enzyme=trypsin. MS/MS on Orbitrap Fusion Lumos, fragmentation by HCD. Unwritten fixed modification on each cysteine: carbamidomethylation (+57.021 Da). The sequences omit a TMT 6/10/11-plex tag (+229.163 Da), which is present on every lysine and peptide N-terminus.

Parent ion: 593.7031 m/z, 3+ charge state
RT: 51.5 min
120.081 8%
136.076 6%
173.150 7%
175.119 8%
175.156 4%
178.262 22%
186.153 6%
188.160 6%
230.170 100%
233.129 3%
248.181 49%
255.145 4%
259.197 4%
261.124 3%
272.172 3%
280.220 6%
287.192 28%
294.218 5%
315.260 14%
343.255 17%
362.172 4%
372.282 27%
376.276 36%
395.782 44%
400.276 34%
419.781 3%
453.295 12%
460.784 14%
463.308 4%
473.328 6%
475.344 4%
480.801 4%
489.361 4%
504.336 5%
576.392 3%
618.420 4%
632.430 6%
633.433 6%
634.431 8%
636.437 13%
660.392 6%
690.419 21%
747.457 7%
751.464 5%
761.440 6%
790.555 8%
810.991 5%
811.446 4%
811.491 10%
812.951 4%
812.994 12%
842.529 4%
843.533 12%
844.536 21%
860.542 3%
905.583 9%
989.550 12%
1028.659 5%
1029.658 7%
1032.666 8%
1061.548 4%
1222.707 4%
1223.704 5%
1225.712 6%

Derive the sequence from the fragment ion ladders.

The precursor ion at m/z 593.7031 carries charge 3+, so its neutral mass is 1778.087 Da.

y ions read from the C-terminal end; the starting point is water plus a proton (19.018):
y1 376.276: +357.258 = K(+229.16)
y3 790.555: +414.279 = a mass that would fit G + K(+229.16)
y4 905.583: +115.028 = a gap consistent with D
Subtract the last y ion from the whole peptide (MH+): 873.51 = a gap (residues unknown)

Take a proton (1.007) as the start and read the b series from the N-terminus:
b1 287.192: +286.185 = G with the terminal +229.16
b2 400.276: +113.084 = L/I
b4 660.392: +260.116 = a mass that would fit L/I + M(+15.99), or P + Y
b5 761.440: +101.048 = T
b7 989.550: +228.110 = a mass that would fit D + L/I, or E + V, or M + P
Subtracting water and the last b ion from MH+: 771.53 = a gap (residues unknown)

Joining the ladders at b 761.440 and y 905.583: 113.08 = L/I

Putting the steps together: GL[260.116]TL[115.028][414.279]K. This is not a full sequence. Leu and Ile weigh the same, so both are written L.

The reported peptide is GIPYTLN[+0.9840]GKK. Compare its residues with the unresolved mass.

PY accounts for the 260.116 gap (calc. 260.116).
N[+0.9840] accounts for the 115.028 gap (calc. 115.027).
GK[+229.1629] accounts for the 414.279 gap (calc. 414.279).
The whole peptide comes to 1778.091 Da, against 1778.087 measured.

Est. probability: 0.99
Peak identities:
376.276 y1
790.555 y3
395.782 y3++
905.583 y4
453.295 y4++
690.419 y8++
287.192 b1
400.276 b2
660.392 b4
761.440 b5
989.550 b7
259.197 a1
372.282 a2
362.172 int PYT
136.076 imm(Y)
230.170 intact tag